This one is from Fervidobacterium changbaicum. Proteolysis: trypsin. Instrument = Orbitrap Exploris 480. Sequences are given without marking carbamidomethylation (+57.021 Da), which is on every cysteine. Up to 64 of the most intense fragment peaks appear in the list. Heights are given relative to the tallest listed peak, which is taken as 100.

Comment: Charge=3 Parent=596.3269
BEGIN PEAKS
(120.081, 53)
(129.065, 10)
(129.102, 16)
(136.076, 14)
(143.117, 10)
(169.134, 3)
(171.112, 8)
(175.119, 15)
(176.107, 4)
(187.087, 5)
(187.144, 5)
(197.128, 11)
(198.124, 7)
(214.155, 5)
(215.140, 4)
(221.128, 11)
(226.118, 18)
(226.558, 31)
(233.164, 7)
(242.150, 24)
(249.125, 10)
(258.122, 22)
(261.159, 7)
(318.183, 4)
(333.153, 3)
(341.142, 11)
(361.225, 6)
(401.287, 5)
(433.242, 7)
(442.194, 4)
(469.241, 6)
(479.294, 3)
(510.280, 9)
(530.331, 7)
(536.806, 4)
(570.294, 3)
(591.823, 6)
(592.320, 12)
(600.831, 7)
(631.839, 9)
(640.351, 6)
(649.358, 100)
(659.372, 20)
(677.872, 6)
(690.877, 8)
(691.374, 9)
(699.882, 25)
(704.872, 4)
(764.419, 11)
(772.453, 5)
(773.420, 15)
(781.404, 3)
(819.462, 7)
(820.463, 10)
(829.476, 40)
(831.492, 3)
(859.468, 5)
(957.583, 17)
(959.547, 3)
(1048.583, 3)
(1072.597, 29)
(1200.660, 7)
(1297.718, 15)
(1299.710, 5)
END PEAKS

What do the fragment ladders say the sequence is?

The precursor's neutral mass is 1785.959 Da, given m/z 596.3269 and charge 3+.

Beginning at water plus a proton (19.018), read the y ions from the C-terminus:
y1 175.119: +156.101 = R
y3 401.287: +226.168 = a gap consistent with L/I + L/I
y4 530.331: +129.044 = E
y5 659.372: +129.041 = E
y6 772.453: +113.081 = L/I
y7 829.476: +57.023 = G
y8 957.583: +128.107 = K
y9 1072.597: +115.014 = D
y10 1200.660: +128.063 = Q
y11 1297.718: +97.058 = P
Last y -> MH+ (whole peptide): 489.25 = a stretch that the mass alone does not identify

From the N-terminus, the b series, with one proton (1.007) as its origin:
b 129.065: +128.058 = perhaps Q, or A + G (order unknown)
b 242.150: +113.085 = L/I

The complement of y 1297.718 lies 248.11 from b 242.150: perhaps F + T (order unknown)

Combined: <gap 128.058>L<gap 248.11>PQDKGLEE<gap 226.168>R. These steps give only the mass of each gap. I and L are not distinguished.

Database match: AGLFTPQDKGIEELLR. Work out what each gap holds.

128.058: AG, 128.059 by calculation
248.11: FT, 248.116 by calculation
226.168: LL, 226.168 by calculation
Peptide mass: 1785.962 Da (calculated).

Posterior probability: 0.99
Peak assignments: 175.119 (y1), 401.287 (y3), 530.331 (y4), 659.372 (y5), 772.453 (y6), 829.476 (y7), 957.583 (y8), 479.294 (y8 2+), 1072.597 (y9), 536.806 (y9 2+), 1200.660 (y10), 600.831 (y10 2+), 1297.718 (y11), 649.358 (y11 2+), 699.882 (y12 2+), 773.420 (y13 2+), 129.065 (b2), 242.150 (b3), 591.823 (y10-H2O 2+), 592.320 (y10-NH3 2+), 640.351 (y11-H2O 2+), 690.877 (y12-H2O 2+), 691.374 (y12-NH3 2+), 764.419 (y13-H2O 2+), 214.155 (a3), 143.117 (GL-CO internal), 171.112 (GL internal), 198.124 (PQ-CO internal), 221.128 (FT-CO internal), 226.118 (PQ internal), 233.164 (LF-CO internal), 249.125 (FT internal), 261.159 (LF internal), 318.183 (GLF internal), 442.194 (TPQD internal), 469.241 (PQDK internal), 120.081 (imm(F))